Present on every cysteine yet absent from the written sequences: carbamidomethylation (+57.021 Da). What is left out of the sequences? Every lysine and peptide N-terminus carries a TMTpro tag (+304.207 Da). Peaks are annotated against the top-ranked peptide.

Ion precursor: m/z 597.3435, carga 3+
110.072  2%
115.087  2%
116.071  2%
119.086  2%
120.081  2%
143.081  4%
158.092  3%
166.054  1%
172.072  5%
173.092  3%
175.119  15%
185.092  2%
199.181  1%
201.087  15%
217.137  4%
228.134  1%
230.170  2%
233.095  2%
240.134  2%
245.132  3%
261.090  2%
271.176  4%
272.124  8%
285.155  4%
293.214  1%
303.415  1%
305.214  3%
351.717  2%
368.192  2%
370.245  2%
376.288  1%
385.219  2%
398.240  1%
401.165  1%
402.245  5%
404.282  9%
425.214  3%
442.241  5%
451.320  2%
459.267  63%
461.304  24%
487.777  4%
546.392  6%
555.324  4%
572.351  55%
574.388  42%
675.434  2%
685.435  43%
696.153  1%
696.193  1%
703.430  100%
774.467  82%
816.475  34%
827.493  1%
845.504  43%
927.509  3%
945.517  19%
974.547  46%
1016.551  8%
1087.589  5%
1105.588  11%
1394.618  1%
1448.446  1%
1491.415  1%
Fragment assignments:
y1+ +R 175.12
y3+ +NL 402.25
y4+ +G 459.27
y5+ +L 572.35
y6+ +L 685.44
y7+ +M 816.48
y8+ +E 945.52
y9+ +A 1016.55
y10+ +A 1087.59
b1+ +V 404.28
b2+ +G 461.30
b3+ +I 574.39
b4+ +E 703.43
b5+ +A 774.47
b6+ +A 845.50
b7+ +E 974.55
b8+ +M 1105.59
y1-NH3+ 158.09
y2-NH3+ 271.18
y3-NH3+ 385.22
y4-NH3+ 442.24
y5-NH3+ 555.32
y8-H2O+ 927.51
b6-H2O+ 827.49
a1+ 376.29
a3+ 546.39
a4+ 675.43
int. AA-CO 115.09
int. AA 143.08
int. GN 172.07
int. EA-CO 173.09
int. EA 201.09
int. ML-CO 217.14
int. NL 228.13
int. EM-CO 233.10
int. ML 245.13
int. EM 261.09
int. EAA 272.12
int. LGN 285.16
int. LLGN 398.24
int. EAAE 401.17
whole tag 305.21
Best candidate: VGIEAAEMLLGNLR (firm)
Mods: only the fixed ones | Calculated mass: 1789.0092 Da | Mass error: -0.3 ppm | Intensity explained: 95% | Cleavages seen: 12 of 13 | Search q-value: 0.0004 | From protein: RNA 3'-terminal phosphate cyclase (RTCA, A0A9F2KTB3) | Protein positions: 268-281 | Order taken from the database: N12-L13

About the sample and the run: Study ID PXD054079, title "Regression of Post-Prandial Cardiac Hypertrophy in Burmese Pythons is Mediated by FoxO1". Taxon: Python bivittatus. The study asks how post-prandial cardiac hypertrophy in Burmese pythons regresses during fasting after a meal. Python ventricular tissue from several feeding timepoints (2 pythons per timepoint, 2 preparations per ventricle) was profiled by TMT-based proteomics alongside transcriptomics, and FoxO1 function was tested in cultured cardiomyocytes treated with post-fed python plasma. Conditions of this sample: material: heart ventricle tissue; mixed: pooled feeding timepoints (TMT multiplex). Proteolysis was carried out with trypsin. Acquisition was done on Q Exactive HF-X. Processing: isotope clusters collapsed and converted to charge 1; other peaks left as measured.